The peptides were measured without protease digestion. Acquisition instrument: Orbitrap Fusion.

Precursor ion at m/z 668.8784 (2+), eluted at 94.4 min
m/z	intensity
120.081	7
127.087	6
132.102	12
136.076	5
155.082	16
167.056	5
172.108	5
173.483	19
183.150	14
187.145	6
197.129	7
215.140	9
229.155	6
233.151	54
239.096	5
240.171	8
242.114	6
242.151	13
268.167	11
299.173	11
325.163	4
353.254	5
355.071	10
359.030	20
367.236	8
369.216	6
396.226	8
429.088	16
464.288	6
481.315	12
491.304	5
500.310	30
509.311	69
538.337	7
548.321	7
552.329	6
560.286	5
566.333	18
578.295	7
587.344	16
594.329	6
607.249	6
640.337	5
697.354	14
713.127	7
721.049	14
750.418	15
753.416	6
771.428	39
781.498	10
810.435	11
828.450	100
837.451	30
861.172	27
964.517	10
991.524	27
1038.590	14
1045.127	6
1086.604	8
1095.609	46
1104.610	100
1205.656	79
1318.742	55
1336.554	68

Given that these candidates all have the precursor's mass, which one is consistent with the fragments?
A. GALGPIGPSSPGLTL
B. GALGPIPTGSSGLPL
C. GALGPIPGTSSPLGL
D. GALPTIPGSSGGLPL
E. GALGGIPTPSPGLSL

GALGPIGPSSPGLTL, listed as A.

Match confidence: high
Peak assignments:
| m/z | ion |
|---|---|
| 132.102 | y1 |
| 233.151 | y2 |
| 500.310 | y5 |
| 587.344 | y6 |
| 771.428 | y8 |
| 828.450 | y9 |
| 1038.590 | y11 |
| 1095.609 | y12 |
| 242.151 | b3 |
| 299.173 | b4 |
| 396.226 | b5 |
| 509.311 | b6 |
| 566.333 | b7 |
| 750.418 | b9 |
| 837.451 | b10 |
| 991.524 | b12 |
| 1104.610 | b13 |
| 1205.656 | b14 |
| 215.140 | y2-H2O |
| 753.416 | y8-H2O |
| 810.435 | y9-H2O |
| 491.304 | b6-H2O |
| 548.321 | b7-H2O |
| 1086.604 | b13-H2O |
| 481.315 | a6 |
| 538.337 | a7 |
| 127.087 | internal-GP-CO |
| 155.082 | internal-GP |
| 242.114 | internal-GPS |
| 268.167 | internal-LGP |
| 369.216 | internal-PGLT |